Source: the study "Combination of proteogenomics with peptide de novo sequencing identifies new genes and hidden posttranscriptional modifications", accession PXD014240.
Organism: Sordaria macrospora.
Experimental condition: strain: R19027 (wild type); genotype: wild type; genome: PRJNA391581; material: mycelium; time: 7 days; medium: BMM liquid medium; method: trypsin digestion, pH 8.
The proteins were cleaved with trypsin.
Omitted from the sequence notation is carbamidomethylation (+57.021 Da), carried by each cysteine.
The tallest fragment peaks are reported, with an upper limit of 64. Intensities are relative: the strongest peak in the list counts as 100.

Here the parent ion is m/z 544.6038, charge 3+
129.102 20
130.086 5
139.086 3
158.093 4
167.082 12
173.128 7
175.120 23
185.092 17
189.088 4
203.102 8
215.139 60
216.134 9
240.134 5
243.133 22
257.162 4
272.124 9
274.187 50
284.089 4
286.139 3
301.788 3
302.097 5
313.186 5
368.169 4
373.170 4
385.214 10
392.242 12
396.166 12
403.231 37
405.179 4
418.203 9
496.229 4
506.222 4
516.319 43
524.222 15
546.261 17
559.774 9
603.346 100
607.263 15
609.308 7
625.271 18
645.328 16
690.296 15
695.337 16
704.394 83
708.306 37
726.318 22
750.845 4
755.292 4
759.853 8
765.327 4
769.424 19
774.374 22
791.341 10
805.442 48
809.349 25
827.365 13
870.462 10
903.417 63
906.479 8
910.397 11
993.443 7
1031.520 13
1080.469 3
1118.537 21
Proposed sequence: GGGSHGATTTTTSIEVR (firm, 99%)
Explained intensity: 55%
Cleavages seen: 11 of 16
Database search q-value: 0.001
Residues the ladder does not order: G1-H5, G6-A7
Annotation: y1 at 175.120, y2 at 274.187, y3 at 403.231, y4 at 516.319, y5 at 603.346, y6 at 704.394, y7 at 805.442, b5 at 396.166, b7 at 524.222, b8 at 625.271, b9 at 726.318, b10 at 827.365, y1-NH3 at 158.093, y2-NH3 at 257.162, b8-H2O at 607.263, b9-H2O at 708.306, b10-H2O at 809.349, b10-H2O 2+ at 405.179, b11-H2O at 910.397, a5 at 368.169, a7 at 496.229, internal TT-H2O at 185.092, internal TS at 189.088, internal TT at 203.102
Another precursor seems to contribute: LEGDVSKEEVQNER, 3+, precursor 544.60. Ions: b2 at 243.133, y3 at 418.203, y4 at 546.261, y5 at 645.328, y6 at 774.374, y7 at 903.417, y8 at 1031.520, y9 at 1118.537